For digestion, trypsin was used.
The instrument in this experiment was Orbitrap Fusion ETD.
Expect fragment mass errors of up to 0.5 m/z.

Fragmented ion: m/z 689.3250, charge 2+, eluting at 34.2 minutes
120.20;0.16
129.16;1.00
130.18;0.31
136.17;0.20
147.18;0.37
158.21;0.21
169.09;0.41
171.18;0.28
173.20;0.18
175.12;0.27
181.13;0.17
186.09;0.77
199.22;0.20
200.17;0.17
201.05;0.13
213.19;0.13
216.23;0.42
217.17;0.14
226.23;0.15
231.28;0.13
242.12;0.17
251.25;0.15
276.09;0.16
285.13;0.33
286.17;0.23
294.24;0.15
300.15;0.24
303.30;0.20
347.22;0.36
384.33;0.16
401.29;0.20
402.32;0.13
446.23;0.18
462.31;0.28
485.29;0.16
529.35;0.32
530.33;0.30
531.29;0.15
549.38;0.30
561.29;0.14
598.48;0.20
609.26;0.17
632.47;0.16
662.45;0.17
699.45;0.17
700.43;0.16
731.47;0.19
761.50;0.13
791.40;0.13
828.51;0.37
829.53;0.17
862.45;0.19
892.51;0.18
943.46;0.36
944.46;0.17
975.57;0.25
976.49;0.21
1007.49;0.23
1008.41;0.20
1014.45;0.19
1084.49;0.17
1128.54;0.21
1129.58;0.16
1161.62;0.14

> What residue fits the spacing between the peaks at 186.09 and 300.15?
Subtraction gives 114.06, which matches the residue mass of asparagine (N) (114.04).

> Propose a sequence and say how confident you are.
GQNADTEINM[Oxidation]IR
ID confidence: firm, 99%
Also possible: none in contention

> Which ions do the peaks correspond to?
ion	m/z
b2-17	169.09
y1	175.12
b2	186.09
b3	300.15
y4	549.38
y5	662.45
y6	791.40
y7	892.51
b9	943.46
b9 M+1	944.46
y8	1007.49

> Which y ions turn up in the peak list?
y1, y4, y5, y6, y7 and y8.

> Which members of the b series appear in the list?
b2, b3 and b9.